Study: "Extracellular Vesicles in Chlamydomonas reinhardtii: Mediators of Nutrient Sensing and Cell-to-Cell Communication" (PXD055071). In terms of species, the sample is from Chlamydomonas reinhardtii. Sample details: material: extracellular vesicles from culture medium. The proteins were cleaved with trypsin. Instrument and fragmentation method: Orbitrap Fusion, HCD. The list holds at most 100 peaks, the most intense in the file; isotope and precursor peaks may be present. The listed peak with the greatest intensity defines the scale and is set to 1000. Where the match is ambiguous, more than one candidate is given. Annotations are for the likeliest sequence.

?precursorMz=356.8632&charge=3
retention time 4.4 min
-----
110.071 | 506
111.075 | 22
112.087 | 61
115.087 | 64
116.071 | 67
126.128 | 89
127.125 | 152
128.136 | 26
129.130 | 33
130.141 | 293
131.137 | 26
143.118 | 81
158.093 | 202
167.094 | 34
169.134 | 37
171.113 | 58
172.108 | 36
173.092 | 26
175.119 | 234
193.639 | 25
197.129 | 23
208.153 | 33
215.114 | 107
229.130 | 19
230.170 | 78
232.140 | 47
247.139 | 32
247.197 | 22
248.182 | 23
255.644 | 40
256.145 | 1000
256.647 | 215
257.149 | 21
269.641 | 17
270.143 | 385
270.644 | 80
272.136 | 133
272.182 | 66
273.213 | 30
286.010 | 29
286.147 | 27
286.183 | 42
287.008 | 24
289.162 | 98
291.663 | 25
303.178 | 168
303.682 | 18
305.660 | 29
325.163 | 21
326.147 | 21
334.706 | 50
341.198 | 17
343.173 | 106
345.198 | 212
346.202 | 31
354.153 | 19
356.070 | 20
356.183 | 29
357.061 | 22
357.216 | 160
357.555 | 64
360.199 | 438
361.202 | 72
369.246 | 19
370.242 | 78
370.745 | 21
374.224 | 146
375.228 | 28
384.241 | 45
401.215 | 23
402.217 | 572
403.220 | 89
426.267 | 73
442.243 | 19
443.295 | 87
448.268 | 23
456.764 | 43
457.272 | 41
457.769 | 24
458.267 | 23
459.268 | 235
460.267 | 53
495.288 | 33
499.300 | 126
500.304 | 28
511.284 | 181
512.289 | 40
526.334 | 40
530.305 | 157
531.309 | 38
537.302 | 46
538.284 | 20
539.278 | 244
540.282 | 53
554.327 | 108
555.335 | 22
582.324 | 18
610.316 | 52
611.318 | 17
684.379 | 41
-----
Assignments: 175.12: y1 +R | 232.14: y2 +G | 289.16: y3 +G | 360.20: y4 +A | 459.27: y5 +V | 530.31: y6 +A | 345.20: b1 +(+229.16)-D | 402.22: b2 +G | 539.28: b3 +H | 270.14: b3++ | 610.32: b4 +A | 305.66: b4++ | 158.09: y1-NH3 | 215.11: y2-NH3 | 272.14: y3-NH3 | 343.17: y4-NH3 | 442.24: y5-NH3 | 374.22: a2 | 511.28: a3 | 582.32: a4 | 143.12: internal AV-CO | 171.11: internal AV | 110.07: immonium H | 112.09: immonium R-NH3 | 230.17: whole tag | 126.13: tag reporter | 127.13: tag reporter | 128.14: tag reporter | 129.13: tag reporter | 130.14: tag reporter | 131.14: tag reporter | 111.08: immonium H iso1 | 270.64: b3++ iso1 | 346.20: b1 iso1 | 361.20: y4 iso1 | 375.23: a2 iso1 | 403.22: b2 iso1 | 460.27: y5 iso1 | 512.29: a3 iso1 | 531.31: y6 iso1 | 540.28: b3 iso1 | 611.32: b4 iso1
Assignment: (+229.16)-DGHAVAGGR [0.99]
Modified residues: a TMT 6/10/11-plex tag on the N-terminus
Elemental formula: C41[13C]4H74N15[15N]O14
Monoisotopic mass: 1067.5675 Da
Mass error: +0.3 ppm
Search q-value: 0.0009
Source protein: Uncharacterized protein (CHLRE_16g685573v5, A8JBB0)
Position in protein: 218-226
Measured neutral mass: 1067.568 Da